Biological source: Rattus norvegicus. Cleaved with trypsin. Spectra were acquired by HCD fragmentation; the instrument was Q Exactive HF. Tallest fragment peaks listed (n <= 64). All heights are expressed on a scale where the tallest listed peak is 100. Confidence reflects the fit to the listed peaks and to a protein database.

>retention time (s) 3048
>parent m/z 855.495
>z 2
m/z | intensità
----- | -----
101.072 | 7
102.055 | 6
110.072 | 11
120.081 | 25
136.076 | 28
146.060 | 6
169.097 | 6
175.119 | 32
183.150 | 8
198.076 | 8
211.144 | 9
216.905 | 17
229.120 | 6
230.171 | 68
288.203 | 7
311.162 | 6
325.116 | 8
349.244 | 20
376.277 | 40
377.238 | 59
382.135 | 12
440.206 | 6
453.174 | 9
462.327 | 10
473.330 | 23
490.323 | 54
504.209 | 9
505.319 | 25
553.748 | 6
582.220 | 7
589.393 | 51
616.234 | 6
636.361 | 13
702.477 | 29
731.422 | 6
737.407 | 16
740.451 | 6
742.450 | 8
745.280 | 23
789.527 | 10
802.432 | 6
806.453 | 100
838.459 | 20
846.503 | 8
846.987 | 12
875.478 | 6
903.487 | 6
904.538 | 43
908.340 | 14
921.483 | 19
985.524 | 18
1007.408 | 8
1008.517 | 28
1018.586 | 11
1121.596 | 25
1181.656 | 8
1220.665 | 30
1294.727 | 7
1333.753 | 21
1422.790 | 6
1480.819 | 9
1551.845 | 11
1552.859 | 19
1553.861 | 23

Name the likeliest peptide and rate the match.
[+229.1629]-FIVLSN[+0.9840]NYLQIR - almost certain, 99%

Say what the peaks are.
101.072 = imm Q; 120.081 = imm F; 136.076 = imm Y; 175.119 = y1; 230.171 = whole tag; 288.203 = y2; 349.244 = a1; 377.238 = b1; 462.327 = a2; 490.323 = b2; 589.393 = b3; 702.477 = b4; 806.453 = y6; 846.987 = p-NH3^2; 904.538 = b6; 921.483 = y7; 1008.517 = y8; 1018.586 = b7; 1121.596 = y9; 1220.665 = y10; 1294.727 = b9; 1333.753 = y11; 1422.790 = b10

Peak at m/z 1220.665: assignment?
The peak at m/z 1220.665 is y10: the last 10 residues (VLSNNYLQIR), charge 1+.

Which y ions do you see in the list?
y1, y2, y6, y7, y8, y9, y10 and y11.